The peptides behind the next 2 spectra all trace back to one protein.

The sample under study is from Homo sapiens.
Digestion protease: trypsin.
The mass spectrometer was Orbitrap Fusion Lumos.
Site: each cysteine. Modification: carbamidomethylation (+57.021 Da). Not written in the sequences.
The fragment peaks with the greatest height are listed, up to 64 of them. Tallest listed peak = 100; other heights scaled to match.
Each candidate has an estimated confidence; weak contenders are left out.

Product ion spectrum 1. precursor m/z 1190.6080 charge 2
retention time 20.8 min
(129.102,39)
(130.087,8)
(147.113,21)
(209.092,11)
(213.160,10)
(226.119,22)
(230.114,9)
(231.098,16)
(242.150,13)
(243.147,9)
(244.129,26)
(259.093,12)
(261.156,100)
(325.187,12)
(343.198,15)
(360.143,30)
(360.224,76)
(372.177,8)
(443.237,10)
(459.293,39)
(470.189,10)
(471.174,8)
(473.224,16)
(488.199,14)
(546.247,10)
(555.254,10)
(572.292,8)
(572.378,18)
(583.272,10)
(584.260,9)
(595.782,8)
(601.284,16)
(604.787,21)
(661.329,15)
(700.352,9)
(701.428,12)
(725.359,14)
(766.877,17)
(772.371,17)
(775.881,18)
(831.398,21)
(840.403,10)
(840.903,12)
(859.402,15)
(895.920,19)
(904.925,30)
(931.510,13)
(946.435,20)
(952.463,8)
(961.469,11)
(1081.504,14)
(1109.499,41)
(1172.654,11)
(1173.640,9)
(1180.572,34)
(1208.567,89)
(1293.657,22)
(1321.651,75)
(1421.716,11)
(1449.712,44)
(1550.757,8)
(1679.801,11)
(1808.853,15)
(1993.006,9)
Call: GRTQGGSQSSYVLQTEELVVNK, very high, 99%
Peaks accounted for: 129.102 y1-18, 130.087 y1-17, 147.113 y1, 213.160 int(VL), 230.114 int(TQ), 231.098 int(TE), 242.150 int(LQ), 243.147 y2-18, 244.129 y2-17, 259.093 int(EE), 261.156 y2, 343.198 y3-17, 360.143 int(TEE), 360.224 y3, 372.177 int(EEL), 443.237 b4, 459.293 y4, 473.224 int(TEEL), 488.199 int(QTEE), 546.247 b11-18^2, 555.254 b11^2, 572.378 y5, 595.782 b12-18^2, 604.787 b12^2, 661.329 b13^2, 725.359 b14^2, 766.877 b15-18^2, 772.371 b8, 775.881 b15^2, 831.398 b16-18^2, 840.403 b16^2, 840.903 b16^2 M+1, 859.402 b9, 895.920 b17-18^2, 904.925 b17^2, 931.510 y8, 946.435 b10, 952.463 b18-18^2, 961.469 b18^2, 1081.504 a11, 1109.499 b11, 1172.654 y10, 1180.572 a12, 1208.567 b12, 1293.657 a13, 1321.651 b13, 1421.716 a14, 1449.712 b14, 1550.757 b15, 1679.801 b16, 1808.853 b17

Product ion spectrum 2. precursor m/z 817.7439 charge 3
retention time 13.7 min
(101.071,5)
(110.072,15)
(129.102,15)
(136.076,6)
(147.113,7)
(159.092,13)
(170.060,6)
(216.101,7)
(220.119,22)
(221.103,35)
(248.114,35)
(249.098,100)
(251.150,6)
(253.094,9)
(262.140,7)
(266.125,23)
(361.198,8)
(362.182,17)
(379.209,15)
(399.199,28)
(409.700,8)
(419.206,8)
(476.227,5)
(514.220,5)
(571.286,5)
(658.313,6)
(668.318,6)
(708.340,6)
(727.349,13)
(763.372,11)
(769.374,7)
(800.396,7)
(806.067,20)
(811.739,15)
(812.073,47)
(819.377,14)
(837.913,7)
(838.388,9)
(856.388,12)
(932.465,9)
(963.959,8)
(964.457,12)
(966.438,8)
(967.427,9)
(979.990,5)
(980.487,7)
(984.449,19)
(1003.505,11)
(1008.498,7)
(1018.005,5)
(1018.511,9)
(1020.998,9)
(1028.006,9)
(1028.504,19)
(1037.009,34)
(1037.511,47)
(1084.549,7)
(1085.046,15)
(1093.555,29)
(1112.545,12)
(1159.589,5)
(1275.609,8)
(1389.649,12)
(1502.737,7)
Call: QHLGGSQQLLNYKQEGRDHDK, very high, 99%
Peaks accounted for: 101.071 a1, 110.072 Imm-H, 129.102 y1-18, 136.076 Imm-Y, 147.113 y1, 248.114 b2-18, 249.098 b2-17, 251.150 int(HL), 253.094 int(DH), 262.140 y2, 266.125 b2, 361.198 b3-18, 362.182 b3-17, 379.209 b3, 399.199 y3, 409.700 b8-18^2, 419.206 b4-17, 476.227 b5-17, 708.340 b7, 727.349 y6, 811.739 precursor-18^3, 812.073 precursor-17^3, 819.377 b8-17, 838.388 y7-18, 856.388 y7, 932.465 b9-17, 966.438 y8-18, 967.427 y8-17, 979.990 y16^2, 980.487 y16^2 M+1, 984.449 y8, 1008.498 y17^2, 1018.005 b18-18^2, 1018.511 b18-17^2, 1028.006 y18-18^2, 1028.504 y18-17^2, 1037.009 y18^2, 1037.511 y18^2 M+1, 1084.549 y19-18^2, 1085.046 y19-17^2, 1093.555 y19^2, 1112.545 y9, 1159.589 b11-17, 1275.609 y10, 1389.649 y11, 1502.737 y12

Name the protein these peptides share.
Semenogelin-2 (SEMG2, Q02383).

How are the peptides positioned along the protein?
QHLGGSQQLLNYKQEGRDHDK (98-118), GRTQGGSQSSYVLQTEELVVNK (184-205).

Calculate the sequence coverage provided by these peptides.
Covered residues: 43/582 (7%).